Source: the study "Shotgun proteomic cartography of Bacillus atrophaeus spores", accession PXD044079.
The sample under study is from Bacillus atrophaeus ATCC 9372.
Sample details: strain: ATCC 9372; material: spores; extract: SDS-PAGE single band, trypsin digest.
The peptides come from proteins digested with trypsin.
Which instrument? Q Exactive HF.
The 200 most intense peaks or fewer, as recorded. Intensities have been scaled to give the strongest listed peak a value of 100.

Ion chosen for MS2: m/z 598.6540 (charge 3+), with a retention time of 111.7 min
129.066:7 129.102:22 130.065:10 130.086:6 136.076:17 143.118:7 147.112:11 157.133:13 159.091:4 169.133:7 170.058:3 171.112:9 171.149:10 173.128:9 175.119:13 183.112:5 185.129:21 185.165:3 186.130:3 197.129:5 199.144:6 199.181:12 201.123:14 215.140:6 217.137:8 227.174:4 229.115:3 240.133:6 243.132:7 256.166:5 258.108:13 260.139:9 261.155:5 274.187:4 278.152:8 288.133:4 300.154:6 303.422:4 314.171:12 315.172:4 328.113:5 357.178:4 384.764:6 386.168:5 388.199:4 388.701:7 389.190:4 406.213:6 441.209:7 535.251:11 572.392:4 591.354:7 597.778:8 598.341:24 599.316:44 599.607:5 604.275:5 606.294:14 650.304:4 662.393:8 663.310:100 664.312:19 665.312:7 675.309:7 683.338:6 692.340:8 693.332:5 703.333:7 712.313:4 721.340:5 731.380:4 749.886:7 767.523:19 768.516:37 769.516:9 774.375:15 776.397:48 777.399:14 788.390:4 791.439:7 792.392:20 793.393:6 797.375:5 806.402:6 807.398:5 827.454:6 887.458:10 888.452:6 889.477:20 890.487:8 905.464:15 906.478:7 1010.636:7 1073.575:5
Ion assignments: y1 +K = 147.11 | y2 +M = 278.15 | y3 +Q = 406.21 | y4 +E = 535.25 | y5 +A = 606.29 | y6 +G = 663.31 | y7 +L = 776.40 | y7 2+ = 388.70 | y8 +L = 889.48 | b2 +VT = 201.12 | b7 = 650.30 | b8 +A = 721.34 | b9 +A = 792.39 | b10 +L = 905.46 | y1-H2O = 129.10 | y1-NH3 = 130.09 | y3-H2O = 388.20 | y3-NH3 = 389.19 | b2-H2O = 183.11 | b3-H2O = 240.13 | b8-H2O = 703.33 | b9-H2O = 774.38 | b10-H2O = 887.46 | a2 = 173.13 | internal GA = 129.07 | internal LG-CO = 143.12 | internal AL-CO = 157.13 | internal LG = 171.11 | internal AL = 185.13 | internal LL-CO = 199.18 | internal LL = 227.17 | internal AAL = 256.17 | internal EQ = 258.11 | internal GAEQ = 386.17 | imm. Y = 136.08 | internal AL isotope = 186.13 | y6 isotope = 664.31 | y6 2nd isotope = 665.31 | y7 isotope = 777.40 | b9 isotope = 793.39 | y8 isotope = 890.49
Call: VTGATGYAALLLGAEQMK [99%]
Formula: C79H132N20O25S | Error: +0.5 ppm | Source protein: Enoyl-CoA hydratase/3-hydroxyacyl-CoA dehydrogenase (BATR1942_14340, A0ABM5M0Z0) | Protein's organism: Bacillus atrophaeus | Order not fixed by the main ion series: V1-T2, G3-Y7